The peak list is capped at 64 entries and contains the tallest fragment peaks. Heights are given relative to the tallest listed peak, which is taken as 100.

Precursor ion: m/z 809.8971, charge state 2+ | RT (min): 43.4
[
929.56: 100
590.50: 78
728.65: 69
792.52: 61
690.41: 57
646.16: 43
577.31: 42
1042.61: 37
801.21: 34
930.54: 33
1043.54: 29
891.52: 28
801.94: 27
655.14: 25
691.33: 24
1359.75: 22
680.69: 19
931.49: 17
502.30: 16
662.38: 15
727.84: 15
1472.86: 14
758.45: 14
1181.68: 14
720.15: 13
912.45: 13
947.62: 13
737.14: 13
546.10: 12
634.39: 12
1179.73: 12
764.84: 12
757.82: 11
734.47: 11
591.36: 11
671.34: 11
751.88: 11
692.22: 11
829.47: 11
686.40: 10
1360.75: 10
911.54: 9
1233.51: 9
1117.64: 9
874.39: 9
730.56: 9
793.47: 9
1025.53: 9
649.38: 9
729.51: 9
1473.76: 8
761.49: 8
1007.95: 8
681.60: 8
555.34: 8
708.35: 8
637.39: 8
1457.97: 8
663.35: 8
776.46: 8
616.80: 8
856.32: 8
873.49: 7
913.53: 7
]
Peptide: YFEHINSPENQIK (prob. 0.99)
Elemental formula: C73H107N19O23 | Bonds covered: 8 of 12 | Precursor neutral mass: 1617.780 Da | Residues the ladder does not order: Y1-F2, N6-S7, P8-E9, N10-Q11
What each peak is: 502.30 y4, 577.31 b4, 590.50 y10^2, 655.14 y11^2, 662.38 a5, 690.41 b5, 691.33 b5 13C, 728.65 y12^2 or y6, 776.46 a6, 801.21 prec-H2O^2, 873.49 b7-H2O, 874.39 b7-NH3, 891.52 b7, 911.54 y8-H2O, 929.56 y8, 930.54 y8 13C, 1042.61 y9, 1043.54 y9 13C, 1117.64 b9, 1179.73 y10, 1359.75 b11, 1360.75 b11 13C, 1472.86 b12, 1473.76 b12 13C

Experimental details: The material is from Clostridioides difficile 050-P50-2011. Sample details: material: cells (cytoplasmic proteome); genotype: wild type; treatment: high iron; dose: 15 µM iron; time: exponential growth phase; medium: Clostridium difficile minimal medium (CDMM). Proteolysis: trypsin. How were the spectra acquired? On LTQ Orbitrap Elite, using CID. MS2 resolution: low (0.5 m/z tolerance).